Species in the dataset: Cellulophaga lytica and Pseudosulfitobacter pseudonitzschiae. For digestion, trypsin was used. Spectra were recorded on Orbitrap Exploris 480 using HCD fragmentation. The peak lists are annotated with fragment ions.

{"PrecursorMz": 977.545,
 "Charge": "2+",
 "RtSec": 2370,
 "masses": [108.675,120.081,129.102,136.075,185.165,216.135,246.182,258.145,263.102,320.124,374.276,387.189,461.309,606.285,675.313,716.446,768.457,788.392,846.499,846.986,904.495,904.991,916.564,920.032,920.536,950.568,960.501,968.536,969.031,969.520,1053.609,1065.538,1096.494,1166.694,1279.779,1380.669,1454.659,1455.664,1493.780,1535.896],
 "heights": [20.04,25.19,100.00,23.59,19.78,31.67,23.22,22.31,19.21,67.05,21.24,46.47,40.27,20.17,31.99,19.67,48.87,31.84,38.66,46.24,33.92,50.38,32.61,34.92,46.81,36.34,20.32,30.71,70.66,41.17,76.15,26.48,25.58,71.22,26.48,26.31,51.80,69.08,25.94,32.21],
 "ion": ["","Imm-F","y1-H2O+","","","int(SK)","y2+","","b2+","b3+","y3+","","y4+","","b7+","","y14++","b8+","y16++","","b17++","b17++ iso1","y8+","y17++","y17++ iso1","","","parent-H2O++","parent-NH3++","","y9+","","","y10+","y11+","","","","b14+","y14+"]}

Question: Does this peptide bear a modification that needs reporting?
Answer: No modifications to list.

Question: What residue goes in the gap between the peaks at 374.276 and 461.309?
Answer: The distance between the peaks is 87.033, which fits the residue mass of serine (S), 87.032.

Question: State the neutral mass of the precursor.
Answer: Neutral mass = 2 × (m/z − 1.00728) = 1953.075 Da.

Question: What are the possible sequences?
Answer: DFGVGAQILHDLNISKVK
Assignment confidence: confident

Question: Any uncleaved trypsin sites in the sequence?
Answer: Uncut after K16; total 1.

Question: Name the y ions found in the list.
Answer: y2, y3, y4, y8, y9, y10, y11, y14, y16 and y17.

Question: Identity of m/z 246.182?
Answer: m/z 246.182 is due to y2+, that is, the last 2 residues (VK), charge 1+.